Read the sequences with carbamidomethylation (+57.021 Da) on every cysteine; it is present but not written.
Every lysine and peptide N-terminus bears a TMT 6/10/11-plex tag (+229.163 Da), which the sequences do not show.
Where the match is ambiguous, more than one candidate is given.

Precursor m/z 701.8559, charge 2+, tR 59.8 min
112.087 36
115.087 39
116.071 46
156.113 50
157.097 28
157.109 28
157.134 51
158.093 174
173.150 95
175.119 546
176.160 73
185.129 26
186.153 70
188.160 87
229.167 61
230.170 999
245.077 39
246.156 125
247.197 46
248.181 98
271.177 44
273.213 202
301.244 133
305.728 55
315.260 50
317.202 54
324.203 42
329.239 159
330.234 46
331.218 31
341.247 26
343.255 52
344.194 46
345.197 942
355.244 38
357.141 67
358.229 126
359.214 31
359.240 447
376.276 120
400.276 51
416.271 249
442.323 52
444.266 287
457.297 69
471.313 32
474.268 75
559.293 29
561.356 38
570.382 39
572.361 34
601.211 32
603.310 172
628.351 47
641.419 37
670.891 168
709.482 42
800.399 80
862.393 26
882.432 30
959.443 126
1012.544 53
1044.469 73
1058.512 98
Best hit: DVPSGDEDALR (confidence 0.99)
Mods: only the fixed ones
Chemical formula: C55[13C]4H96N15[15N]O23
Monoisotopic mass: 1401.6939 Da
Error: +2.4 ppm
Share of listed intensity explained: 64%
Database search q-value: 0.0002
Ions assigned: R-NH3 immonium at 112.087; y1-H2O+ at 157.109; AL-CO internal at 157.134; y1-NH3+ at 158.093; y1+ at 175.119; AL internal at 185.129; tag ion at 230.170; DE internal at 245.077; y2-NH3+ at 271.177; a1+ at 317.202; b1+ at 345.197; PSGD internal at 357.141; y3+ at 359.240; a2+ at 416.271; b2+ at 444.266; y4+ at 474.268; PSGDED internal at 601.211; y5+ at 603.310; b4+ at 628.351; b6+ at 800.399; y8+ at 862.393; y9+ at 959.443; b8+ at 1044.469; y10+ at 1058.512

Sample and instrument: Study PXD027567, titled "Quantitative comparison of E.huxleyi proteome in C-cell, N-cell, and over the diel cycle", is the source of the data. The origin of the sample is Emiliania huxleyi. The proteins had been digested by trypsin. Instrument: Q Exactive HF; fragmentation: HCD.